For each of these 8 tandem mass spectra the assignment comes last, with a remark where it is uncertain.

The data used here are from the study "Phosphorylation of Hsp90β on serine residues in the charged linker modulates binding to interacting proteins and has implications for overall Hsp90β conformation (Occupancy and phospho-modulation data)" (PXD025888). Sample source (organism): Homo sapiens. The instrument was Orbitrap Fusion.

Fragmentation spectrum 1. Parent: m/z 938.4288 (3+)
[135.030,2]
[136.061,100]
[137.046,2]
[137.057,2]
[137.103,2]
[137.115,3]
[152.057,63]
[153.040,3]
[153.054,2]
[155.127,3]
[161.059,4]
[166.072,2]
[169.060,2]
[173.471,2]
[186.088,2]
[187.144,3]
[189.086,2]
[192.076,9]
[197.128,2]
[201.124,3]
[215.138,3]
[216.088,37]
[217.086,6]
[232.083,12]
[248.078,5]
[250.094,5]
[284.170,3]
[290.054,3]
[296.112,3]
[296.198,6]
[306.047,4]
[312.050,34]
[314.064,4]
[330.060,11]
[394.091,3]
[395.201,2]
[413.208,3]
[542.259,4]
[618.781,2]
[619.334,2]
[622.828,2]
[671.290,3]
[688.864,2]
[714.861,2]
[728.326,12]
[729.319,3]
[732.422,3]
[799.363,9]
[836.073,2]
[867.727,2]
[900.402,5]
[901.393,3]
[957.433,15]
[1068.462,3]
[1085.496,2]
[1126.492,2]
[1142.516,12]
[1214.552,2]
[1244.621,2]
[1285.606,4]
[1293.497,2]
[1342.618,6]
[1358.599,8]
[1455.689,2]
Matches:
  LTVENS(ph)PK(+8)QEAGISEGQGTAGEEEEK(+8), probability 0.98
Ions assigned:
137.12 → y1-H2O
155.13 → y1
187.14 → a2
197.13 → b2-H2O
215.14 → b2
284.17 → y2
296.20 → b3-H2O
395.20 → y3-H2O
413.21 → y3
542.26 → y4
619.33 → internal PK(+8)QEAG
622.83 → b12-H3PO4^2+
671.29 → y5
728.33 → y6
729.32 → y6 isotope
799.36 → y7
900.40 → y8
901.39 → y8 isotope
957.43 → b8
1068.46 → b9-NH3
1085.50 → b9
1142.52 → y11
1214.55 → b10
1244.62 → b12-H3PO4
1285.61 → b11
1342.62 → b12
1358.60 → y13
1455.69 → b13

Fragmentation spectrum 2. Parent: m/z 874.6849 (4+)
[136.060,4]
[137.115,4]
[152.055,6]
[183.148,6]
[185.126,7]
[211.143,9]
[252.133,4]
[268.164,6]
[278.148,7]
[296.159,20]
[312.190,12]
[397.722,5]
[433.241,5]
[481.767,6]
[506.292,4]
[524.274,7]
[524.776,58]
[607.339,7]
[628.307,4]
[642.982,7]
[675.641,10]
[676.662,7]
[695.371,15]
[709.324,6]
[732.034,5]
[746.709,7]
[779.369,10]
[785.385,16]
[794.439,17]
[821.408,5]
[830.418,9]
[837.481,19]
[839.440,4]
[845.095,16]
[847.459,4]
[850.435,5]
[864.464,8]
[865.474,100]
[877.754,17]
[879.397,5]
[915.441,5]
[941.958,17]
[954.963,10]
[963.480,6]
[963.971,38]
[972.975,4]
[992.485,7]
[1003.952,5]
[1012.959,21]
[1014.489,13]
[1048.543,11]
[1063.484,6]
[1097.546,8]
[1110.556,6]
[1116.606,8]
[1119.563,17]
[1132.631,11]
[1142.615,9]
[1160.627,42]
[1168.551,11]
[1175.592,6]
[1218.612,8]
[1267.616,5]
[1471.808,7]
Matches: unidentified

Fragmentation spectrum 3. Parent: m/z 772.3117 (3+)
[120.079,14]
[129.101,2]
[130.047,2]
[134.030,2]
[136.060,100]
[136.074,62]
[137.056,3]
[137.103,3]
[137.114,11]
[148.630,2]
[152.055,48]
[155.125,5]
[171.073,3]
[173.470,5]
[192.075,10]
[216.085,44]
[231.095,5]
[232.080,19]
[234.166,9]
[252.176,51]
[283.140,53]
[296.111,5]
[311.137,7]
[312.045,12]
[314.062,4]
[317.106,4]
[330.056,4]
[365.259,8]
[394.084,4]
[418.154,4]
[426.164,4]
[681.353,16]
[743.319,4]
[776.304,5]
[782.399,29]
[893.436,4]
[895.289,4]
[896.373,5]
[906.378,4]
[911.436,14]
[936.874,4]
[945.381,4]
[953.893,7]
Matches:
  YFDNK(+8)DDDS(ph)DTETSNDLPK(+8), probability 0.95
  YFDNK(+8)DDDSDT(ph)ETSNDLPK(+8), probability 0.05
Same sequence; the site is what is uncertain.
Ions assigned, assuming the first:
120.08 → imm. F
136.07 → imm. Y
137.11 → y1-H2O
155.13 → y1
231.10 → internal TE
234.17 → y2-H2O
252.18 → y2
283.14 → a2
311.14 → b2
317.11 → internal SND
365.26 → y3
418.15 → internal TSND
426.16 → b3
681.35 → y6
782.40 → y7
893.44 → y8-H2O
896.37 → y16-H3PO4^2+
906.38 → b7
911.44 → y8
936.87 → y16-NH3^2+
945.38 → y16^2+
953.89 → y17-H3PO4^2+

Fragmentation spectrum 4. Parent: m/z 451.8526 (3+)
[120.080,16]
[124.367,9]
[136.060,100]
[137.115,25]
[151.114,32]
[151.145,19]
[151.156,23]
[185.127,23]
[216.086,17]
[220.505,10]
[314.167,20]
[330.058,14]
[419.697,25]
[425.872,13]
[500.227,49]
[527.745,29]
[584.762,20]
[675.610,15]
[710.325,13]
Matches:
  SNS(ph)FSDK(+8)GEER(+10), probability 0.80
  SNSFS(ph)DK(+8)GEER(+10), probability 0.15
  S(ph)NSFSDK(+8)GEER(+10), probability 0.05
Same sequence; the site is what is uncertain.
Ions assigned, assuming the first:
120.08 → imm. F
185.13 → y1
314.17 → y2
419.70 → y7^2+
500.23 → y4
527.75 → y9-H3PO4^2+
584.76 → y10-H3PO4^2+

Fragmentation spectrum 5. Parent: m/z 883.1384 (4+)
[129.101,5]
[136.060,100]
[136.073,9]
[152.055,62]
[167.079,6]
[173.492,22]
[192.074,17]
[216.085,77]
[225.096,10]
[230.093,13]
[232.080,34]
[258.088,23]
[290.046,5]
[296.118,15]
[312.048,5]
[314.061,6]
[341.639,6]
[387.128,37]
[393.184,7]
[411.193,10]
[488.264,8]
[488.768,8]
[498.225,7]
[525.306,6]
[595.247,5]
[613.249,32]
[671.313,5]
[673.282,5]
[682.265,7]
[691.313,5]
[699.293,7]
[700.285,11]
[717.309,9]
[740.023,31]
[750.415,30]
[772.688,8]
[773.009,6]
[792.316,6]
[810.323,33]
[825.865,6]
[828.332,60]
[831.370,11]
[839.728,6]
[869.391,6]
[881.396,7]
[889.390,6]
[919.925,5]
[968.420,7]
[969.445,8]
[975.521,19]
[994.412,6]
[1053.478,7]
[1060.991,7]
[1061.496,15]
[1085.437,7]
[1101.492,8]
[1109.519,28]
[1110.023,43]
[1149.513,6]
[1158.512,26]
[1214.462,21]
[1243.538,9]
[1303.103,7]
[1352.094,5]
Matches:
  HSSVSDSQPC(cam)EPPSVGTEYSQGAS(ph)PQPQHQLK, probability 0.50
  HSSVSDSQPC(cam)EPPSVGTEYS(ph)QGASPQPQHQLK, probability 0.35
  HSSVSDSQPC(cam)EPPSVGTEY(ph)SQGASPQPQHQLK, probability 0.10
Same sequence; the site is what is uncertain.
Ions assigned, assuming the first:
129.10 → y1-H2O
136.07 → imm. Y
225.10 → b2
230.09 → internal PC(cam)-CO
258.09 → internal PC(cam)
341.64 → b7-H2O^2+
387.13 → internal PC(cam)E
393.18 → b4-H2O
411.19 → b4
488.26 → y8^2+
488.77 → y8^2+ isotope
498.23 → b5
525.31 → y4
595.25 → b6-H2O
613.25 → b6
682.27 → b7-H2O
691.31 → y12-NH3^2+
700.29 → b7
750.42 → y6
772.69 → y21^3+
810.32 → b8-H2O
828.33 → b8
889.39 → y15^2+
968.42 → y17^2+
975.52 → y8
1060.99 → y20-H3PO4^2+
1061.50 → y19^2+
1085.44 → b10
1101.49 → y20-NH3^2+
1109.52 → y21-H3PO4^2+
1110.02 → y20^2+
1149.51 → y21-H2O^2+
1158.51 → y21^2+
1214.46 → b11

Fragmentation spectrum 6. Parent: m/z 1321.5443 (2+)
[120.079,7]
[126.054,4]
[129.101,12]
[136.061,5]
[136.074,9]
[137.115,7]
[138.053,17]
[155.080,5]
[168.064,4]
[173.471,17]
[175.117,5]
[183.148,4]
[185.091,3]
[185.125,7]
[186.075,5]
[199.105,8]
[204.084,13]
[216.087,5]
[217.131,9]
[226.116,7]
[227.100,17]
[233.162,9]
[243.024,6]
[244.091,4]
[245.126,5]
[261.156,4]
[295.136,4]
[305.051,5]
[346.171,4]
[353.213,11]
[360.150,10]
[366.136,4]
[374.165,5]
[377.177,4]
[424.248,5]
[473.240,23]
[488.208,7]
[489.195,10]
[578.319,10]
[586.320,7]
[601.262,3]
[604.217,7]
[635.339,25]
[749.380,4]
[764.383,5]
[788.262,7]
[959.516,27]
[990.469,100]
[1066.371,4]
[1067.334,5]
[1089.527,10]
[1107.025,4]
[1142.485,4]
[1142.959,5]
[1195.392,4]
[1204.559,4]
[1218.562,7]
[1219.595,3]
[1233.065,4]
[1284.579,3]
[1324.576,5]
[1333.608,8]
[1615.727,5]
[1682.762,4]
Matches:
  LFPEFDDS(ph)DYDEVPEEGPGAPAR(+10), probability 0.95
Ions assigned:
120.08 → imm. F
136.07 → imm. Y
155.08 → internal GP
185.13 → y1
199.11 → internal PE-CO
217.13 → internal FP-CO
226.12 → internal PGA
227.10 → internal PE
233.16 → a2
245.13 → internal FP
261.16 → b2
353.21 → y3
374.17 → internal FPE
424.25 → y4
489.20 → internal PEFD
578.32 → y6
604.22 → internal PEFDD
635.34 → y7
764.38 → y8
990.47 → y10
1089.53 → y11
1333.61 → y13

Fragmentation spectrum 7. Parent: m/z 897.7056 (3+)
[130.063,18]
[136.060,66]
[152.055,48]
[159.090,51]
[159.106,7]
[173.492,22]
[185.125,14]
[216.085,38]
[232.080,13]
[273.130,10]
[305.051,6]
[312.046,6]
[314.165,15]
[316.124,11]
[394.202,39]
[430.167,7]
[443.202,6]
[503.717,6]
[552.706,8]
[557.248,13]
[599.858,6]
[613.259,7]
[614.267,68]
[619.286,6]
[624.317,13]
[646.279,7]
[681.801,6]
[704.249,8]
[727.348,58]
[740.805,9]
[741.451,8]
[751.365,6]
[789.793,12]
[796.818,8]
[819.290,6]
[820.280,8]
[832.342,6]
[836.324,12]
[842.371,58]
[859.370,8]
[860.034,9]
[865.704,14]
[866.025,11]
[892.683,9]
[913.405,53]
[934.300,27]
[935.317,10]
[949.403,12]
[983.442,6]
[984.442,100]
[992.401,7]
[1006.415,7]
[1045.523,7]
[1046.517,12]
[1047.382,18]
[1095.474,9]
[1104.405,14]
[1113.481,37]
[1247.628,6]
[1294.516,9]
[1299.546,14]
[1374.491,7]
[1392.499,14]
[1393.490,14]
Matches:
  R(+10)SAS(ph)PDDDLGSSNWEAADLGNEER(+10), probability 0.80
  R(+10)S(ph)ASPDDDLGSSNWEAADLGNEER(+10), probability 0.15
Same sequence; the site is what is uncertain.
Ions assigned, assuming the first:
159.09 → imm. W
185.13 → y1
314.17 → y2
316.12 → internal WE
394.20 → b4-H3PO4
430.17 → internal NWE
443.20 → y3
503.72 → b10-H3PO4^2+
552.71 → b10^2+
557.25 → y4
614.27 → y5
704.25 → b6
727.35 → y6
740.81 → b14-H3PO4^2+
789.79 → b14^2+
819.29 → b7
836.32 → b8-H3PO4
842.37 → y7
913.41 → y8
934.30 → b8
935.32 → b8 isotope
949.40 → b9-H3PO4
984.44 → y9
1006.42 → b10-H3PO4
1047.38 → b9
1095.47 → y10-H2O
1104.41 → b10
1113.48 → y10
1294.52 → b13-H3PO4
1299.55 → y11
1374.49 → b13-H2O
1392.50 → b13
1393.49 → b13 isotope

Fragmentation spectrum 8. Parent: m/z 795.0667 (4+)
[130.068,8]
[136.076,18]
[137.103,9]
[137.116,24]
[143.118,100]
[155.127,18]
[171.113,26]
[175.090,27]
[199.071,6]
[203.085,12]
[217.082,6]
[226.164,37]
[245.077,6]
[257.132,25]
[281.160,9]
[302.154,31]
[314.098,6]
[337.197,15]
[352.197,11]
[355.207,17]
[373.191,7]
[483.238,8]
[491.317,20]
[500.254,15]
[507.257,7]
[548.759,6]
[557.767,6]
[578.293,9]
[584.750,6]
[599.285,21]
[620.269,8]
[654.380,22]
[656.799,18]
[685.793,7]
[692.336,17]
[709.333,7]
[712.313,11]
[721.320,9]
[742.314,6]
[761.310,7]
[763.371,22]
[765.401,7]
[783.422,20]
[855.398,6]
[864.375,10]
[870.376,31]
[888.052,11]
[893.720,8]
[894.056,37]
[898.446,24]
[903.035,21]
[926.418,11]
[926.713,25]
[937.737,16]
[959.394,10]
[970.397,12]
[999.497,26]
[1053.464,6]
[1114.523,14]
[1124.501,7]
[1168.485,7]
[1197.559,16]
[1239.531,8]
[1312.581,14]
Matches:
  GLMAGGR(+10)PEGQYS(ph)EDEDT(ph)DTDEYK(+8)EAK(+8), probability 0.95
Ions assigned:
136.08 → imm. Y
137.12 → y1-H2O
143.12 → a2
155.13 → y1
171.11 → b2
175.09 → internal MA-CO
199.07 → internal DT-H2O
203.09 → internal MA
217.08 → internal DT
226.16 → y2
245.08 → internal ED
281.16 → internal GGR(+10)
302.15 → b3
337.20 → y3-H2O
352.20 → internal AGGR(+10)
355.21 → y3
373.19 → b4
491.32 → y4
500.25 → y8^2+
548.76 → y9-H2O^2+
557.77 → y9^2+
599.29 → y10-H3PO4^2+
654.38 → y5
656.80 → y11-H3PO4^2+
721.32 → y12-H3PO4^2+
783.42 → y6
898.45 → y7
999.50 → y8
1114.52 → y9
1197.56 → y10-H3PO4
1312.58 → y11-H3PO4